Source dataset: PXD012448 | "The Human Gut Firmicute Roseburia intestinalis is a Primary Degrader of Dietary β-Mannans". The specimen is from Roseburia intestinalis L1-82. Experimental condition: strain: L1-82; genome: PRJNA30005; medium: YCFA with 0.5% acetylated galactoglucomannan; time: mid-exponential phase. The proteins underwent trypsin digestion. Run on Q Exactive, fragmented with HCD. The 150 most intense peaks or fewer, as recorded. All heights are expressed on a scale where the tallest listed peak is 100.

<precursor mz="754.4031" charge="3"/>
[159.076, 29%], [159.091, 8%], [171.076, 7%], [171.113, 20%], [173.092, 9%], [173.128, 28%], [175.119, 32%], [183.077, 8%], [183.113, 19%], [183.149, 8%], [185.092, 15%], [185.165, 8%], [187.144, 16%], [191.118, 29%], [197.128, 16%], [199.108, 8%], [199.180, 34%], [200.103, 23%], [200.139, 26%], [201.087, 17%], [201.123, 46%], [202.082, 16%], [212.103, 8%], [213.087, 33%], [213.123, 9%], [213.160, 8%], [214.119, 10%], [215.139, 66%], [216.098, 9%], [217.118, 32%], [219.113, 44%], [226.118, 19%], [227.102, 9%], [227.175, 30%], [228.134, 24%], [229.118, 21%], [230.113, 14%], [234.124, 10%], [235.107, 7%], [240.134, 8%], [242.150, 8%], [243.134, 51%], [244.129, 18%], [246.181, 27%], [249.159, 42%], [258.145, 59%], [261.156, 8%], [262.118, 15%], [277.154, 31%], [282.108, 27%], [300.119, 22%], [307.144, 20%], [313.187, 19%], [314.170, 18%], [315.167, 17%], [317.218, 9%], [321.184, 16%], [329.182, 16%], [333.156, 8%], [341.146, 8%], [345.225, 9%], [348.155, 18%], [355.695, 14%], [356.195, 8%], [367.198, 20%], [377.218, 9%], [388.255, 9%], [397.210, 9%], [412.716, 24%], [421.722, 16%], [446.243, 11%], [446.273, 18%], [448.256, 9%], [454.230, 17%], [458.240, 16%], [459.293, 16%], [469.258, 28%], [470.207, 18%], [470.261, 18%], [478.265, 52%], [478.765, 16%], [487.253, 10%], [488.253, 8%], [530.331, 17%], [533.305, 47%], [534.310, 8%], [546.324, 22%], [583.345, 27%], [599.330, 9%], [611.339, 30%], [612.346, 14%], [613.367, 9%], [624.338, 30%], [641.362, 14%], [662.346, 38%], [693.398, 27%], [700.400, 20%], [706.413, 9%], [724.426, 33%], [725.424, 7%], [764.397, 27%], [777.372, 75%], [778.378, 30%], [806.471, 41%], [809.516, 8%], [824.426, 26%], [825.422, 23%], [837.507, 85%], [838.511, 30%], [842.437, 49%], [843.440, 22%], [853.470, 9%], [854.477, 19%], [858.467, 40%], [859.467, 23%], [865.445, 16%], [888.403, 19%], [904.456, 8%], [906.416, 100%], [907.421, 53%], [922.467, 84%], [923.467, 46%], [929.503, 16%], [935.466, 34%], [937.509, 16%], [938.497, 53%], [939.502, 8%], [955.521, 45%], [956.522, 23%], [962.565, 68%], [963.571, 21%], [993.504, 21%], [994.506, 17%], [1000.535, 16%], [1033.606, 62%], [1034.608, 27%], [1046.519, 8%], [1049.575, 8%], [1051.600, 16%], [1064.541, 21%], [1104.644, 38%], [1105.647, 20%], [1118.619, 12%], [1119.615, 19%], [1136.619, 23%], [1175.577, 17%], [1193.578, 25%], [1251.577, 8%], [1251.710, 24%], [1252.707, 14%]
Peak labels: 246.18: y2 +VK, 173.13: y3^2 +V, 459.29: y4 +N, 530.33: y5 +A, 764.40: y7 +SM(ox), 865.45: y8 +T, 922.47: y9 +G, 993.50: y10 +A, 1064.54: y11 +A, 1193.58: y12 +E, 200.10: b2 +QA, 313.19: b3 +L, 641.36: b6 +TNL, 842.44: b8 +SN, 955.52: b9 +L, 700.40: y7-CH4SO, 858.47: y9-CH4SO, 904.46: y9-H2O, 929.50: y10-CH4SO, 1175.58: y12-H2O, 183.08: b2-NH3, 397.21: b4-NH3, 624.34: b6-NH3, 824.43: b8-H2O, 937.51: b9-H2O, 938.50: b9-NH3, 613.37: a6, 212.10: internal-AGT-H2O, 230.11: internal-AGT, 314.17: internal-LEA, 315.17: internal-NLS, 329.18: internal-LTN, 470.26: internal-NLLE, 825.42: b8-H2O iso1, 843.44: b8 iso1, 859.47: y9-CH4SO iso1, 923.47: y9 iso1, 939.50: b9-NH3 iso1, 956.52: b9 iso1, 994.51: y10 iso1
Best hit: QALTNLSNLLEAAGTSM(ox)ANVVK [0.99]
Monoisotopic mass: 2260.1733 Da; Matched intensity: 27%; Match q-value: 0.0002; Protein match: Putative endoribonuclease L-PSP (RIL182_00607, C7G5B3); Position in protein: 52-73; Observed mass: 2260.187 Da; Order not shown by the fragments: Q1-A2, T4-L6, S7-N8, S16-M17, V21-K22
Probably mixed in: TGVFAAGVLFGTAGIK/2 at m/z 754.93, with 159.08: b2, 258.15: b3, 317.22: y3, 388.26: y4, 546.32: y6, 693.40: y7, 806.47: y8, 962.57: y10, 1033.61: y11, 1104.64: y12, 1251.71: y13